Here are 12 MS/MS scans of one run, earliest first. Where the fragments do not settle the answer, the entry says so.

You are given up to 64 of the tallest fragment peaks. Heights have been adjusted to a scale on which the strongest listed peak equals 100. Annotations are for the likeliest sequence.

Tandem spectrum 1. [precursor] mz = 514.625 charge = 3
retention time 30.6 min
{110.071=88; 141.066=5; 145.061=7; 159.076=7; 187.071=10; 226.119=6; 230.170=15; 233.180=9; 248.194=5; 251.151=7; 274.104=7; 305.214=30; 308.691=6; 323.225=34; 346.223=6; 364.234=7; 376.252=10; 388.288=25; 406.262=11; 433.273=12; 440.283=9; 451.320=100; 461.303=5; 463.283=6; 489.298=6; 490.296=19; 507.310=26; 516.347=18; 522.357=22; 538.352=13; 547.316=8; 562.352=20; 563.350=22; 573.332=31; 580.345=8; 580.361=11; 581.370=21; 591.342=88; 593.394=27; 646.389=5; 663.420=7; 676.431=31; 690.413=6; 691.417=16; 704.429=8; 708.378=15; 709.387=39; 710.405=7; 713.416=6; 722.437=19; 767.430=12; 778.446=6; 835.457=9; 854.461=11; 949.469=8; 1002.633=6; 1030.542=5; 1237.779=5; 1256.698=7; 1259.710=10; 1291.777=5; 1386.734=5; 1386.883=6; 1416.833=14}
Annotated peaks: no assignments
Possible sequences: no confident match
Measured neutral mass: 1540.853 Da

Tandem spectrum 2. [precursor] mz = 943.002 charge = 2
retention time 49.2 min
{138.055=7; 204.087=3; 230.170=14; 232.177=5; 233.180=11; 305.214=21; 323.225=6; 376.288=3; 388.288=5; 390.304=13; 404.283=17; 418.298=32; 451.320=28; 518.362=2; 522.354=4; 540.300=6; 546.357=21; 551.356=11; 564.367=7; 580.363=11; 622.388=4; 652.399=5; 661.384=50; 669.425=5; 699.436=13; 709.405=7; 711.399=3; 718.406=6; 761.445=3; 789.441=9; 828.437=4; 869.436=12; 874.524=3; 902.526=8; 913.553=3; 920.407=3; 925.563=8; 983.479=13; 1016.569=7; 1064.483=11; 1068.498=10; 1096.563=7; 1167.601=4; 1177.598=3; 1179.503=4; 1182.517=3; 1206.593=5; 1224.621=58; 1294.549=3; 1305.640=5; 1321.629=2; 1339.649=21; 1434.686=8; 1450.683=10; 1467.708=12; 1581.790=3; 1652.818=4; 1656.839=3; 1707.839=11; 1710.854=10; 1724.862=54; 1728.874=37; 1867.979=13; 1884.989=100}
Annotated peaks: no assignments
Possible sequences: unassigned
Measured neutral mass: 1883.989 Da

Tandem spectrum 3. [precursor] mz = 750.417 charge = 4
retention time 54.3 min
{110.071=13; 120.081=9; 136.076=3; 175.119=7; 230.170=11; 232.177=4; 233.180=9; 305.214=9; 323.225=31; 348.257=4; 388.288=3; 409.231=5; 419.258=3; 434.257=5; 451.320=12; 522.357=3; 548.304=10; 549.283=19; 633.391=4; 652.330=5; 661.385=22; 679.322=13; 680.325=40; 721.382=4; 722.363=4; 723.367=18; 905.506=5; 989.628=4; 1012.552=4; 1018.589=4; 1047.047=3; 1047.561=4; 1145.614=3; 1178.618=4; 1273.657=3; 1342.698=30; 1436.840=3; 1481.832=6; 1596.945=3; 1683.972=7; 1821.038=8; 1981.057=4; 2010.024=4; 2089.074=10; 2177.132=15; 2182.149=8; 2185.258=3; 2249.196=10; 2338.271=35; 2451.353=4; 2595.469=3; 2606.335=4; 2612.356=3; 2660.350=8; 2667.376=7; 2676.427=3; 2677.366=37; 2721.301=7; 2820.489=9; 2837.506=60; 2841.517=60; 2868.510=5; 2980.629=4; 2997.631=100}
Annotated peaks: no assignments
Possible sequences: unassigned
Measured neutral mass: 2997.639 Da

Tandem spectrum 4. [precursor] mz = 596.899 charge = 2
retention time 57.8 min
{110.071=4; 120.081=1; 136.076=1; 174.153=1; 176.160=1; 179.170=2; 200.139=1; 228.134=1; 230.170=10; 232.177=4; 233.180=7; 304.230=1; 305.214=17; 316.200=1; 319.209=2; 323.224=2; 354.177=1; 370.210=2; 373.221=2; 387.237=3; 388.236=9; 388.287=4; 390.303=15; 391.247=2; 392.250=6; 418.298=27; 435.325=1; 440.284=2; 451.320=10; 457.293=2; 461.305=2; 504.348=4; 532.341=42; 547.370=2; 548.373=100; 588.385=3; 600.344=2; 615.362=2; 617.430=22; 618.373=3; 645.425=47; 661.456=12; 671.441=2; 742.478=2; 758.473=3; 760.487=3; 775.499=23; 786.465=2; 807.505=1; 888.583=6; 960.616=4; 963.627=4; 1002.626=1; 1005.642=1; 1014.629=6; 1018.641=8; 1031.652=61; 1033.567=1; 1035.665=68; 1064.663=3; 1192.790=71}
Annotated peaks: no assignments
Possible sequences: none found
Measured neutral mass: 1191.783 Da

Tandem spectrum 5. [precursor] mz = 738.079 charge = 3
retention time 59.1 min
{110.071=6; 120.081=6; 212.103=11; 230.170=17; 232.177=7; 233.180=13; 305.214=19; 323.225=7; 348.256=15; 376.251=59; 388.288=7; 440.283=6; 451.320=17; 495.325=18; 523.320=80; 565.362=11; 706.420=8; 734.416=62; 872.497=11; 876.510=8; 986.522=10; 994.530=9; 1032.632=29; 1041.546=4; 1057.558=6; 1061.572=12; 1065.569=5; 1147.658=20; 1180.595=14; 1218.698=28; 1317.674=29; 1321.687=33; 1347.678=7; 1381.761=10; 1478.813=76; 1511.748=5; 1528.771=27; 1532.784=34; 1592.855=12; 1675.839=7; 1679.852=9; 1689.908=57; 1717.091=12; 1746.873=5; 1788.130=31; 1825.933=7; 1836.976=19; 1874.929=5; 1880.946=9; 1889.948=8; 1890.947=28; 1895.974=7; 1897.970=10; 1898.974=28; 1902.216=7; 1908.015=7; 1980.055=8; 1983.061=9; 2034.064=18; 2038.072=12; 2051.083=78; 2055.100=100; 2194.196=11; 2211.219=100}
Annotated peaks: no assignments
Possible sequences: none found
Measured neutral mass: 2211.215 Da

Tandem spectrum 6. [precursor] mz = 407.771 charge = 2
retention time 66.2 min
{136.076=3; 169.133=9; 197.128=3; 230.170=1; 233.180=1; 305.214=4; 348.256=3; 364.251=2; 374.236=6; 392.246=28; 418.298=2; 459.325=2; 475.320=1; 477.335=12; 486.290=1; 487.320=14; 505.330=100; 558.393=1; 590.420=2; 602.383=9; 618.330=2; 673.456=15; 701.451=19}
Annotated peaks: no assignments
Possible sequences: no peptide assigned
Measured neutral mass: 813.527 Da

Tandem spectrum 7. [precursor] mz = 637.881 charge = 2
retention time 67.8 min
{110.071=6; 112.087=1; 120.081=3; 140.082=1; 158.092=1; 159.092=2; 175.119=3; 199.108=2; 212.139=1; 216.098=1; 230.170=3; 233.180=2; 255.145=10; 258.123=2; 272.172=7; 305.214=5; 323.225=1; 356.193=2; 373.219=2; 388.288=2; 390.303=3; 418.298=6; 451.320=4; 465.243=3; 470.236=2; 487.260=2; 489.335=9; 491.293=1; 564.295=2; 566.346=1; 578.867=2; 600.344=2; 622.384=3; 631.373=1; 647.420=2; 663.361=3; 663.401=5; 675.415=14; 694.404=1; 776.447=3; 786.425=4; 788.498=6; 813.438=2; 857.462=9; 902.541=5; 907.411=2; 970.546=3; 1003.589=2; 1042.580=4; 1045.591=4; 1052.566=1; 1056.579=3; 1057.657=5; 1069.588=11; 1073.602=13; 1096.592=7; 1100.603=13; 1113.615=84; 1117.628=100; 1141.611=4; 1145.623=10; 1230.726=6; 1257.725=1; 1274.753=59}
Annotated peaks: no assignments
Possible sequences: none found
Measured neutral mass: 1273.747 Da

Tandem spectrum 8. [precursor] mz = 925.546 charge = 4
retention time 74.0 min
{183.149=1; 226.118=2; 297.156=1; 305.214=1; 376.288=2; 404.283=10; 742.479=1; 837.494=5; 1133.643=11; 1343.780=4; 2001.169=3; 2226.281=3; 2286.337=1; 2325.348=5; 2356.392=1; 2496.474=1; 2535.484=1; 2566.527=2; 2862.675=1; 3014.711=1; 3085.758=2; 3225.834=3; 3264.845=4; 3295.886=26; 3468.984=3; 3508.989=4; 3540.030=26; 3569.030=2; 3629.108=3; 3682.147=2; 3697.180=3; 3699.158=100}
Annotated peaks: no assignments
Possible sequences: no peptide assigned
Measured neutral mass: 3698.155 Da

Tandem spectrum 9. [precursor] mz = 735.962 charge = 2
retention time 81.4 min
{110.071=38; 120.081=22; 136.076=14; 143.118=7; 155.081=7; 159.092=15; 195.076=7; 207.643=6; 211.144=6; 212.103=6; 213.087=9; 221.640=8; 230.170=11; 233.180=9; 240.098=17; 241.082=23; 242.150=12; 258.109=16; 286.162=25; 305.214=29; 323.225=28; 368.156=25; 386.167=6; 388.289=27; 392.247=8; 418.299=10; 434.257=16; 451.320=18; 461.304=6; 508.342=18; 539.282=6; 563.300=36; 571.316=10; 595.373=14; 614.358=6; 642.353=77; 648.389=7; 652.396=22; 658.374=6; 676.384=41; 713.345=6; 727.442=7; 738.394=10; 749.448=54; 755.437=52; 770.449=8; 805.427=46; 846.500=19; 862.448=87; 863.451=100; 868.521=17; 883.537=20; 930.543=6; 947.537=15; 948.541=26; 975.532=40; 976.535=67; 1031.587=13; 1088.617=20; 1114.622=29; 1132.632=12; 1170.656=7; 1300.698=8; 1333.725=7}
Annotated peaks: no assignments
Possible sequences: unknown
Measured neutral mass: 1469.909 Da

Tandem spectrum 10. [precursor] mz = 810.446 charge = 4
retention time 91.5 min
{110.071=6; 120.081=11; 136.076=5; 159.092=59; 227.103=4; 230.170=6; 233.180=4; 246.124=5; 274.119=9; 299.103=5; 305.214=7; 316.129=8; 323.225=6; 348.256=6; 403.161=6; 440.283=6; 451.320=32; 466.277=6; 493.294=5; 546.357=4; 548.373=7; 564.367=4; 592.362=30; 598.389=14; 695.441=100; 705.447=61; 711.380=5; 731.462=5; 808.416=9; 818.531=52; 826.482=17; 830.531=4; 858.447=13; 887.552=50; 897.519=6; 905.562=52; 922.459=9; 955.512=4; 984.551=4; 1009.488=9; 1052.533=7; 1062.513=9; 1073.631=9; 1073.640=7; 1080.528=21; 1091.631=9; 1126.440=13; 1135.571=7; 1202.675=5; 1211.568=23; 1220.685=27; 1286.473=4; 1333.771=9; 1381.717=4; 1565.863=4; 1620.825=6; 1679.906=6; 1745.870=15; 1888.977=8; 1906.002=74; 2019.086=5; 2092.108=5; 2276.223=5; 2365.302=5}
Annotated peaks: no assignments
Possible sequences: no peptide assigned
Measured neutral mass: 3237.755 Da

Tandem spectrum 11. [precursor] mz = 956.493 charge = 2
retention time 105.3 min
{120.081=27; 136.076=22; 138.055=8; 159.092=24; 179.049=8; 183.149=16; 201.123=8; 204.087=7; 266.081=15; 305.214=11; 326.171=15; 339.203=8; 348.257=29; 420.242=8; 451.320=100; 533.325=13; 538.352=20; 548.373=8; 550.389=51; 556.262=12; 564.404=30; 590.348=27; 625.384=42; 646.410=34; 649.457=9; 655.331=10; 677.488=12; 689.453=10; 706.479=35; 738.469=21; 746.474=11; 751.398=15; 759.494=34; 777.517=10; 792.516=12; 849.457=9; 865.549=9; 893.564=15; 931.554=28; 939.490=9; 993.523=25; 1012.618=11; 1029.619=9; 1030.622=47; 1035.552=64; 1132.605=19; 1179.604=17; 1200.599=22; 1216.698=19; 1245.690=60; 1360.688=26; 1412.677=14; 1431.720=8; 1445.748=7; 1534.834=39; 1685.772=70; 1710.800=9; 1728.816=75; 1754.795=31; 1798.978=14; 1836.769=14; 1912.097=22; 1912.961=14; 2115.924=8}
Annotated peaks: no assignments
Possible sequences: unknown
Measured neutral mass: 1910.971 Da

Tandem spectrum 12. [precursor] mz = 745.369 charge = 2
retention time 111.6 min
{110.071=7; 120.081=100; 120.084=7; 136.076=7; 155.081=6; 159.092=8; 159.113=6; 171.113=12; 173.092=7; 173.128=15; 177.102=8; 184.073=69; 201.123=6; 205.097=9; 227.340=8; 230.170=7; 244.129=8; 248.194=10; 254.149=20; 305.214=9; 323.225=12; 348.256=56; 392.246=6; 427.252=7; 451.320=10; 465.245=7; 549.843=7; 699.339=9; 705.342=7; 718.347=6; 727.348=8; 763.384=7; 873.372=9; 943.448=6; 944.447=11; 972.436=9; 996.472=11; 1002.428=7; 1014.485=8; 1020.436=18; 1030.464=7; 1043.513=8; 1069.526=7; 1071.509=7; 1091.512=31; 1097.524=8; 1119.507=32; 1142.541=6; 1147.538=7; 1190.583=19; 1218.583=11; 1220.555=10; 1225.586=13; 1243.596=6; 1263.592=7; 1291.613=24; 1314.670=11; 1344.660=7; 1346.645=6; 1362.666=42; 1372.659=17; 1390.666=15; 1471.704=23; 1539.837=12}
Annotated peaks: no assignments
Possible sequences: unknown
Measured neutral mass: 1488.723 Da

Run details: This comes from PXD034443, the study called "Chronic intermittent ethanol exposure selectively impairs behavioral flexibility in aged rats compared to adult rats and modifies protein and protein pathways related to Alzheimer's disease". Source species: Rattus norvegicus. Sample conditions: material: hippocampus; time: aged (70 weeks old at start); tmt mix: ethanol gavage and water gavage rats; fraction: 19. The proteins underwent trypsin digestion. Acquisition was done on Q Exactive HF.